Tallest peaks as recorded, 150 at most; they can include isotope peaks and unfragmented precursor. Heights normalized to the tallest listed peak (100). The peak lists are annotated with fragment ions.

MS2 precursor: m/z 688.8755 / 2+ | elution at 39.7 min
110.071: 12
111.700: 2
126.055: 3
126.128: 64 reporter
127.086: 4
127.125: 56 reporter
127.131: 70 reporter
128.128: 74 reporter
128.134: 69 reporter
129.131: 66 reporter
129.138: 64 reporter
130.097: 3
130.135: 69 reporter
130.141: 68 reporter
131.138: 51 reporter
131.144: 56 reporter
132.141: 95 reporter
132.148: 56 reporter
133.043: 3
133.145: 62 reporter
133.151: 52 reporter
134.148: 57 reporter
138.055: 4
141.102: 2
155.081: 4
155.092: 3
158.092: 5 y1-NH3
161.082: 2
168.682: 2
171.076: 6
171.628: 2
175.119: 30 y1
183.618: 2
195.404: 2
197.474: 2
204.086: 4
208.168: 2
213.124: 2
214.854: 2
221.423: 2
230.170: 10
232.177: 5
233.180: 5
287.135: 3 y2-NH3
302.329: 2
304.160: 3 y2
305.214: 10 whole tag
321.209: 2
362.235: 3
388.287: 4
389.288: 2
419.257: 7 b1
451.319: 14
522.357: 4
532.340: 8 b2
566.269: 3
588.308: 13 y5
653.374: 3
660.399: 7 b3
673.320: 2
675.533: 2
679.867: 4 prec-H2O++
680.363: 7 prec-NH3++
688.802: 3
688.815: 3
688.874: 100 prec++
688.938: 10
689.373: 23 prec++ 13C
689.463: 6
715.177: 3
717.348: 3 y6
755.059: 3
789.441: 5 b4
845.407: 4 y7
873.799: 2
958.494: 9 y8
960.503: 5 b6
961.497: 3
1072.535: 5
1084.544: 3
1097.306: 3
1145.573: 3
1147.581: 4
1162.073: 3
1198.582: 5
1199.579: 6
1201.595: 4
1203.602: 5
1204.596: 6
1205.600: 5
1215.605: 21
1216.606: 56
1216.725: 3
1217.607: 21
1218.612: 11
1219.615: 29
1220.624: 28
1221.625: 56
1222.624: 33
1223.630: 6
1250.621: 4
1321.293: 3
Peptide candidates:
- (tmtpro)-NLQEGNLER, probability 99%
Modified residues: a TMTpro tag on the N-terminus
Formula: C51[13C]7H98N16[15N]2O20
Calculated monoisotopic mass: 1375.7380 Da
Intensity explained: 72%
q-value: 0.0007

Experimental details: The origin of the sample is Homo sapiens. The protease here was trypsin. MS instrument: Orbitrap Exploris 480 | fragmentation: HCD.